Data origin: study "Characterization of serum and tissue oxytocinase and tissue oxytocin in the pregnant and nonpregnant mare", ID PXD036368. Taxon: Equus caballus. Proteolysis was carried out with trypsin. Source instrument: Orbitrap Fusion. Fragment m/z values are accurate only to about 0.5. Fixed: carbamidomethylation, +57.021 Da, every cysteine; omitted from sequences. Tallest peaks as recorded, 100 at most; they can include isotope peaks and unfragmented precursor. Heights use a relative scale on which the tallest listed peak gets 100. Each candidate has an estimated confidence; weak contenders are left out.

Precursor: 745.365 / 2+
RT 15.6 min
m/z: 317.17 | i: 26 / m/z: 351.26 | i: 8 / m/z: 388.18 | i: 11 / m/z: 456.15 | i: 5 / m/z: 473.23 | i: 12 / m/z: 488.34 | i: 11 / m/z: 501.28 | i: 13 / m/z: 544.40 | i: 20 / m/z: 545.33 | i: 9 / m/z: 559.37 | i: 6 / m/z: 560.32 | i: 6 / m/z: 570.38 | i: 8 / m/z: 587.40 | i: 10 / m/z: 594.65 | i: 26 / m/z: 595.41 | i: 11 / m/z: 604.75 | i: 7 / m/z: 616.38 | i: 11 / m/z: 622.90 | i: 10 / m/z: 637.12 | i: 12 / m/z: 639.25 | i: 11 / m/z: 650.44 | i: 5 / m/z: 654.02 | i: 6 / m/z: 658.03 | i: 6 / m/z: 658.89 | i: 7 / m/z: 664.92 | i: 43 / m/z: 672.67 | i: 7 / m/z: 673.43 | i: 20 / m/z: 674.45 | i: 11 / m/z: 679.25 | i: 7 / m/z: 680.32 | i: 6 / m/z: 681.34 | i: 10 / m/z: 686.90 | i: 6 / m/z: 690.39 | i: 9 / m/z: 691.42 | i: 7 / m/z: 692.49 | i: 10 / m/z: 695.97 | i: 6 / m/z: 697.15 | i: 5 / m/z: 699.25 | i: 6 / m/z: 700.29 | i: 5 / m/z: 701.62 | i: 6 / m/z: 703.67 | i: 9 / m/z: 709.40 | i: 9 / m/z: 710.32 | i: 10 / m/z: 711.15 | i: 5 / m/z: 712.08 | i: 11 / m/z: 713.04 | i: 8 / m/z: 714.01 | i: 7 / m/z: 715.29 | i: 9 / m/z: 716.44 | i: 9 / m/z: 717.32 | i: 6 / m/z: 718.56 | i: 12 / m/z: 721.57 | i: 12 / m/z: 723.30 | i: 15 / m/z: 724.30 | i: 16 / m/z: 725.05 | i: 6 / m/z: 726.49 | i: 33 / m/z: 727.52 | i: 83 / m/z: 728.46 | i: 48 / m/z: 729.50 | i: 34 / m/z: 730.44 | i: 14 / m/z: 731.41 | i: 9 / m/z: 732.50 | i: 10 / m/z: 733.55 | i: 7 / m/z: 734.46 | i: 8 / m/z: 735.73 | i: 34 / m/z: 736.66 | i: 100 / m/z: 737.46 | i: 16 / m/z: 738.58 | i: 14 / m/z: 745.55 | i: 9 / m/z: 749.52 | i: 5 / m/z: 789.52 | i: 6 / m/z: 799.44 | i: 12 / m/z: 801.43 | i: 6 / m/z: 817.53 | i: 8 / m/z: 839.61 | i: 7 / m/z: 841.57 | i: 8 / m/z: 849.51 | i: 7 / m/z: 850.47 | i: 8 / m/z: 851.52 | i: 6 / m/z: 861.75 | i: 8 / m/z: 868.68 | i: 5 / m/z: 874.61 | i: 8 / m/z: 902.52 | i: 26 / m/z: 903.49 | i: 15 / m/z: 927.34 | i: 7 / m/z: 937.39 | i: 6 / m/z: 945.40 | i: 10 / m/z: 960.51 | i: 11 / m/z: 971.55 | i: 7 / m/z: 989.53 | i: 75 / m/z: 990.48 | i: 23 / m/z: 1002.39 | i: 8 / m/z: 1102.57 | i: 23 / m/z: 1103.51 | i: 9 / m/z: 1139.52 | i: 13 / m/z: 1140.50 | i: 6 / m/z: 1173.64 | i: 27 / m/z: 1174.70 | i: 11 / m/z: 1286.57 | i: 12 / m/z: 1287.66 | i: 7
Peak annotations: 317.17 is b3+, 351.26 is y3+, 388.18 is b4+, 473.23 is a5+, 488.34 is y4+, 501.28 is b5+, 559.37 is y5+, 560.32 is a6+, 570.38 is b6-H2O+ or b12++, 587.40 is y12++, 616.38 is y6+, 637.12 is y13++, 673.43 is y7+, 674.45 is y7+ isotope, 736.66 is p-H2O++, 799.44 is b8-H2O+, 801.43 is y8+, 817.53 is b8+, 902.52 is y9+, 903.49 is y9+ isotope, 971.55 is y10-H2O+, 989.53 is y10+, 990.48 is y10+ isotope, 1002.39 is b11+, 1102.57 is y11+, 1103.51 is y11+ isotope, 1139.52 is b12+, 1140.50 is b12+ isotope, 1173.64 is y12+, 1174.70 is y12+ isotope, 1286.57 is b13+, 1287.66 is b13+ isotope
Best candidate: CGVALSTQGGAHFGK [99%]
Elemental formula: C63H100N20O20S
Calculated monoisotopic mass: 1488.7143 Da
Source protein: Scavenger receptor cysteine-rich type 1 protein M130 (CD163, A0A9L0SDX4)
Residues: 648-662